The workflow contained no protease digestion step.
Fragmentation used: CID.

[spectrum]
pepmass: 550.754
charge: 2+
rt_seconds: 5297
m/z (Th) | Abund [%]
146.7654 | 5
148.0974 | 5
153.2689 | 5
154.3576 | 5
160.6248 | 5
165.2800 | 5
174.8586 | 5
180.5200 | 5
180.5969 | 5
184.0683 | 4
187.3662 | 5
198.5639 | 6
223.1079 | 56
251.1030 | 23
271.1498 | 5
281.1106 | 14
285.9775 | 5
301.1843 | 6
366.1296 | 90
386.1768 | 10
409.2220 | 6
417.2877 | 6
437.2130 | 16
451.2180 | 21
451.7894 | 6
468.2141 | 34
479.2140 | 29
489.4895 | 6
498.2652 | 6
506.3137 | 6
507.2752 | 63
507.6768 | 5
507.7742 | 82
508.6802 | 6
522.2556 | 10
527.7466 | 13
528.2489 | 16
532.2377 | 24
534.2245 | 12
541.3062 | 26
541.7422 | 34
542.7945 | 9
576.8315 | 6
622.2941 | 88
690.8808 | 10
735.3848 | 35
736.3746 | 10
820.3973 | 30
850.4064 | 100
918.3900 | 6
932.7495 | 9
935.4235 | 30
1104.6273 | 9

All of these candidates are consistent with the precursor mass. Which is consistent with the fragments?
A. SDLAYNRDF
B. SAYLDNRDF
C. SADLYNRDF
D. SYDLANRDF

D

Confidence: 99%
What each peak is: 223.1079 a2, 251.1030 b2, 271.1498 int NR, 281.1106 y2, 366.1296 b3, 386.1768 int NRD, 437.2130 y3, 451.2180 a4, 468.2141 b8++, 479.2140 b4, 532.2377 b5-H2O, 622.2941 y5, 735.3848 y6, 820.3973 b7, 850.4064 y7, 918.3900 b8-NH3, 935.4235 b8